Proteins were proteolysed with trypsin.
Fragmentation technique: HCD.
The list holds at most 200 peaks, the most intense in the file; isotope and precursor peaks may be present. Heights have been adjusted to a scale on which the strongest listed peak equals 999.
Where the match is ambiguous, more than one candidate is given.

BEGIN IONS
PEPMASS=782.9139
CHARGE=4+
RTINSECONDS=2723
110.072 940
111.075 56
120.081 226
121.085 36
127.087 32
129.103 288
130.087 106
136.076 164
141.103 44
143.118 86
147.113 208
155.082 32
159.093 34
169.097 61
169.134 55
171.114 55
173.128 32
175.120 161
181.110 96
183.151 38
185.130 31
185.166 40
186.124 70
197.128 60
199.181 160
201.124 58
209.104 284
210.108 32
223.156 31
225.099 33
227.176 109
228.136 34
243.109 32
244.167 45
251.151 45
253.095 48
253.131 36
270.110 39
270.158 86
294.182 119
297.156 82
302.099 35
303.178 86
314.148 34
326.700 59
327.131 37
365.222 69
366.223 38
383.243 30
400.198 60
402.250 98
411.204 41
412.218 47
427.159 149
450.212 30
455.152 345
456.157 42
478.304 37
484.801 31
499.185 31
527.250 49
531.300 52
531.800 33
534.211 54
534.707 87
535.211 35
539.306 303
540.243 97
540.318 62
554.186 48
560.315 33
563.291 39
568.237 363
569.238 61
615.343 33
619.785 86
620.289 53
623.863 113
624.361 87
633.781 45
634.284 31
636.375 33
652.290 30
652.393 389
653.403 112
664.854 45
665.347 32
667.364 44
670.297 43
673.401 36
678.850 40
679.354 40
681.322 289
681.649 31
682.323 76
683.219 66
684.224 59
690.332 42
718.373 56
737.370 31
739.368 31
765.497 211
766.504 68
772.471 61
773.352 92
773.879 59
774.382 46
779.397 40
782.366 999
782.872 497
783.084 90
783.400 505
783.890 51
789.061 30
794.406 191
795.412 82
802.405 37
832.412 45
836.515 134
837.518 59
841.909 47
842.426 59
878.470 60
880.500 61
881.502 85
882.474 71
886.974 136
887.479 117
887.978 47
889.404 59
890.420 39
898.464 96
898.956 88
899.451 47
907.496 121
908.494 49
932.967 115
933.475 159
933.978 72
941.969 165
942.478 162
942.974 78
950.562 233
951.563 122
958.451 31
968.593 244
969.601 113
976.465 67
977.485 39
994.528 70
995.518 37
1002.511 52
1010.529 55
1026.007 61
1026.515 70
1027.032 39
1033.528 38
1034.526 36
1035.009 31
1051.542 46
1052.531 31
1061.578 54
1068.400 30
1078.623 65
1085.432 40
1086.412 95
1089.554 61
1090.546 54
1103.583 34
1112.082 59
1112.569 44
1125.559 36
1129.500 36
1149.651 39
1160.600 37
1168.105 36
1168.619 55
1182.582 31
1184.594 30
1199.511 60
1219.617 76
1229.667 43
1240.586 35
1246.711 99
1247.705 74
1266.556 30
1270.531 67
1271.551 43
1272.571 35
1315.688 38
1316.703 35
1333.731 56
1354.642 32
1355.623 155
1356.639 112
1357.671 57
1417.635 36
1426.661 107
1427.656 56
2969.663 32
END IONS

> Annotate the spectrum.
175.120: y1 | 303.178: y2 | 402.250: y3 | 539.306: y4 | 270.158: y4++ | 652.393: y5 | 326.700: y5++ | 383.243: y6++ | 836.515: y7 | 950.562: y8 | 1078.623: y9 | 1149.651: y10 | 1246.711: y11 | 623.863: y11++ | 1333.731: y12 | 667.364: y12++ | 886.974: y17++ | 1168.105: y23++ | 455.152: b4 | 568.237: b5 | 681.322: b6 | 794.406: b7 | 907.496: b8 | 994.528: b9 | 1051.542: b10 | 1219.617: b12 | 678.850: b13++ | 841.909: b17++ | 898.464: b18++ | 941.969: b19++ | 1026.007: b21++ | 1182.582: b24++ | 1061.578: y9-NH3 | 531.300: y9-NH3++ | 1229.667: y11-NH3 | 615.343: y11-NH3++ | 878.470: y17-NH3++ | 1033.528: b10-H2O | 718.373: b14-H2O++ | 932.967: b19-H2O++ | 427.159: a4 | 540.243: a5 | 127.087: internal GP-CO | 141.103: internal PA-CO | 143.118: internal GI-CO | 155.082: internal GP | 169.097: internal PA | 171.114: internal GI | 173.128: internal IS-CO | 181.110: internal AH-CO | 185.130: internal AI | 199.181: internal II-CO | 201.124: internal IS | 209.104: internal AH | 223.156: internal HI-CO | 225.099: internal DH-CO | 227.176: internal II | 228.136: internal VQ | 243.109: internal QN | 251.151: internal HI | 253.095: internal DH | 270.110: internal PGD | 297.156: internal PAQ | 314.148: internal AQN | 327.131: internal PGDG | 527.250: internal PGDGIS | 110.072: imm(H) | 111.075: imm(H) isotope | 210.108: internal AH isotope | 456.157: b4 isotope | 531.800: y9-NH3++ isotope | 569.238: b5 isotope | 624.361: y11++ isotope | 679.354: b13++ isotope | 682.323: b6 isotope | 795.412: b7 isotope | 837.518: y7 isotope | 887.479: y17++ isotope | 887.978: y17++ 2nd isotope | 908.494: b8 isotope | 933.475: b19-H2O++ isotope | 933.978: b19-H2O++ 2nd isotope | 942.478: b19++ isotope | 942.974: b19++ 2nd isotope | 951.563: y8 isotope | 1026.515: b21++ isotope | 1034.526: b10-H2O isotope | 1247.705: y11 isotope

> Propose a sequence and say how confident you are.
SDDHIIIISGPAHPGDGISPAQNAILHVQR (0.99)

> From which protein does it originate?
K Homology domain-containing protein (LOC123077906, A0A3B6FKV1), residues 417 to 446; the same sequence is also encoded elsewhere (other genes: 2).